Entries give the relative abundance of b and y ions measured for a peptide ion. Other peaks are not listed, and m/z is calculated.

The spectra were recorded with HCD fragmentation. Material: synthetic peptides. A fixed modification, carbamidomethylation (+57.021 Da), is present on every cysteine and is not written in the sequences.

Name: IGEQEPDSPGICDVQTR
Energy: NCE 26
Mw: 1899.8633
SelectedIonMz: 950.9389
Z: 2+
data:
  1344.6212: 100  # y12
  557.2566: 58  # b5
  1045.5095: 56  # y9
  778.3512: 26  # y6
  1132.5415: 24  # y10
  856.3683: 23  # b8
  672.8143: 16  # y12^2
  428.2140: 15  # b4
  404.2252: 12  # y3
  769.3363: 12  # b7
  503.2936: 10  # y4
  801.3649: 8  # y14^2
  1123.5266: 8  # b11
  1473.6638: 8  # y13
  948.4567: 7  # y8
  276.1666: 6  # y2
  300.1554: 6  # b3
  618.3206: 6  # y5
  894.3969: 6  # y16^2
  737.3356: 5  # y13^2
  175.1190: 4  # y1
  523.2584: 4  # y9^2
  865.8862: 4  # y15^2
  1247.5685: 4  # y11
  891.4353: 3  # y7
  654.3093: 2  # b6
  1010.4425: 2  # b10
  1398.5842: 2  # b13
  1497.6526: 2  # b14
  171.1128: 1  # b2
  953.4211: 1  # b9
  1283.5573: 1  # b12

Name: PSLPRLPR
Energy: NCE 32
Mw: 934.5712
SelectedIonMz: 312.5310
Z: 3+
data:
  419.7665: 100  # y7^2
  319.7085: 33  # y5^2
  175.1190: 31  # y1
  376.2505: 15  # y6^2
  385.2558: 15  # y3
  272.1717: 13  # y2
  638.4097: 9  # y5
  185.0921: 3  # b2
  276.1686: 3  # b5^2
  298.1761: 3  # b3

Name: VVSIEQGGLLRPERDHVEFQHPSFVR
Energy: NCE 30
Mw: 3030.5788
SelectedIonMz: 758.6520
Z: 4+
data:
  945.1546: 100  # y24^3
  878.4492: 18  # y22^3
  199.1441: 16  # b2
  605.3406: 11  # y5
  916.1439: 11  # y23^3
  978.1774: 11  # y25^3
  835.4351: 9  # y21^3
  940.4636: 5  # y15^2
  175.1190: 4  # y1
  286.1761: 4  # b3
  1145.6006: 4  # b20^2
  1146.5691: 4  # y9
  303.1739: 2  # y5^2
  742.3995: 2  # y6
  827.4158: 2  # y13^2
  1382.6964: 2  # y11

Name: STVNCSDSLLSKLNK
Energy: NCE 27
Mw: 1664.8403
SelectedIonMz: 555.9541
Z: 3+
data:
  689.8534: 100  # y12^2
  739.3876: 80  # y13^2
  632.8319: 32  # y11^2
  189.0870: 26  # b2
  552.8166: 14  # y10^2
  589.3668: 12  # y5
  702.4509: 9  # y6
  147.1128: 6  # y1
  261.1557: 5  # y2
  374.2398: 4  # y3
  789.9114: 4  # y14^2
  1104.6259: 4  # y10
  451.7871: 3  # y8^2
  902.5670: 3  # y8
  351.7291: 2  # y6^2
  402.1983: 2  # b4
  502.3347: 2  # y4
  509.3006: 2  # y9^2
  815.5349: 2  # y7
  1017.5939: 2  # y9
  1264.6566: 2  # y11
  288.1554: 1  # b3
  295.1870: 1  # y5^2

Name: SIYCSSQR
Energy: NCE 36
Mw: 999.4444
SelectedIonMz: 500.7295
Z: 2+
data:
  800.3356: 100  # y6
  637.2722: 77  # y5
  477.2416: 58  # y4
  175.1190: 31  # y1
  201.1234: 24  # b2
  390.2096: 10  # y3
  303.1775: 4  # y2
  319.1398: 1  # y5^2
  364.1867: 1  # b3

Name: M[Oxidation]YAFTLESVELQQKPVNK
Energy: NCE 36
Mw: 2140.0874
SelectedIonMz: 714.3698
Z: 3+
data:
  457.2769: 100  # y4
  382.1431: 67  # b3
  311.1060: 63  # b2
  261.1557: 37  # y2
  585.3719: 26  # y5
  1083.6157: 26  # y9
  954.5731: 21  # y8
  841.4890: 17  # y7
  1269.7162: 17  # y11
  147.1128: 15  # y1
  713.4304: 13  # y6
  1182.6841: 11  # y10
  756.4250: 8  # y13^2
  699.8830: 6  # y12^2
  1398.7587: 6  # y12
  360.2242: 5  # y3
  477.7902: 5  # y8^2
  630.2592: 5  # b5
  591.8457: 4  # y10^2
  635.3617: 4  # y11^2
  743.3433: 4  # b6

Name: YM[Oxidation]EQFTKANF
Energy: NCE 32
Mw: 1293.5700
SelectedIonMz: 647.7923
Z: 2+
data:
  311.1060: 100  # b2
  580.3090: 56  # y5
  727.3774: 56  # y6
  479.2613: 53  # y4
  984.4785: 53  # y8
  166.0863: 38  # y1
  440.1486: 34  # b3
  280.1292: 28  # y2
  568.2072: 16  # b4
  855.4359: 16  # y7
  715.2756: 12  # b5
  1131.5139: 12  # y9
  566.2606: 9  # y9^2
  1015.4553: 9  # b8
  351.1663: 6  # y3
  508.2313: 6  # b8^2
  565.2527: 6  # b9^2
  816.3232: 6  # b6

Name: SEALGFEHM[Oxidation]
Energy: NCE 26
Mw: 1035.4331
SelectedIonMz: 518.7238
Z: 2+
data:
  636.2446: 100  # y5
  288.1190: 75  # b3
  820.3658: 73  # y7
  217.0819: 68  # b2
  749.3287: 41  # y6
  579.2231: 13  # y4
  303.1122: 10  # y2
  401.2031: 9  # b4
  432.1548: 7  # y3
  410.6866: 6  # y7^2
  166.0532: 5  # y1
  375.1680: 4  # y6^2
  458.2245: 2  # b5

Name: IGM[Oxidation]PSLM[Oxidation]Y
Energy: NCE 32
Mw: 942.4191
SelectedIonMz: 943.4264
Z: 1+
data:
  626.2854: 100  # y5
  329.1166: 32  # y2
  318.1482: 22  # b3
  442.2006: 14  # y3
  615.3171: 11  # b6
  502.2330: 9  # b5
  171.1128: 4  # b2
  762.3525: 4  # b7
  529.2327: 2  # y4

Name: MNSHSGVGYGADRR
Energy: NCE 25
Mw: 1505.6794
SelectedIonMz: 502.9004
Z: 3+
data:
  631.3052: 100  # y12^2
  688.3267: 66  # y13^2
  519.2598: 52  # y10^2
  587.7892: 43  # y11^2
  166.1137: 33  # y2^2
  246.0907: 19  # b2
  475.7438: 18  # y9^2
  1176.4739: 9  # b12
  331.2201: 6  # y2
  333.1227: 6  # b3
  470.1816: 6  # b4
  557.2137: 3  # b5
  713.3035: 3  # b7
  175.1190: 2  # y1
  397.6988: 2  # y7^2
  446.2470: 2  # y3
  574.3056: 2  # y5
  666.7911: 2  # b13^2
  770.3250: 2  # b8
  287.6564: 1  # y5^2
  447.2330: 1  # y8^2

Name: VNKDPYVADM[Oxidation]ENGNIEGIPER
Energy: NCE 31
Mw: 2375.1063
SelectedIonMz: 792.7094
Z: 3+
data:
  401.2143: 100  # y3
  700.3624: 55  # y6
  571.3198: 41  # y5
  457.2405: 21  # b4
  816.4250: 21  # b7
  813.4465: 20  # y7
  984.5109: 19  # y9
  175.1190: 15  # y1
  717.3566: 13  # b6
  1098.5538: 11  # y10
  927.4894: 8  # y8
  887.4622: 7  # b8
  1227.5964: 7  # y11
  214.1186: 6  # b2
  514.2984: 5  # y4
  1002.4891: 5  # b9
  342.2136: 3  # b3
  501.7482: 3  # b9^2
  782.3408: 3  # b14^2
  903.4042: 1  # b16^2
  960.4438: 1  # y17^2
  1149.5245: 1  # b10

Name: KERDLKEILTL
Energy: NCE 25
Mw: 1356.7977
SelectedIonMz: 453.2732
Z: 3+
data:
  613.8588: 100  # b10^2
  563.3350: 84  # b9^2
  132.1019: 54  # y1
  233.1496: 47  # y2
  506.7929: 25  # b8^2
  450.2509: 5  # b7^2
  529.2729: 4  # b4
  615.3586: 4  # y10^2
  265.1401: 2  # b4^2
  385.7296: 2  # b6^2
  642.3569: 2  # b5
  1012.5786: 1  # b8

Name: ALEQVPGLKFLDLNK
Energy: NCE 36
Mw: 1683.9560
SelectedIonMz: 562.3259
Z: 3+
data:
  572.8398: 100  # y10^2
  1144.6725: 70  # y10
  185.1284: 59  # b2
  261.1557: 33  # y2
  749.4192: 32  # y6
  374.2398: 26  # y3
  147.1128: 20  # y1
  489.2667: 18  # y4
  877.5142: 16  # y7
  602.3508: 15  # y5
  622.3741: 13  # y11^2
  1047.6198: 11  # y9
  524.3135: 9  # y9^2
  314.1711: 5  # b3
  990.5983: 5  # y8
  439.2607: 4  # y7^2
  1243.7408: 4  # y11
  750.9247: 3  # y13^2
  442.2296: 2  # b4
  495.8028: 2  # y8^2
  541.2980: 1  # b5
  686.4034: 1  # y12^2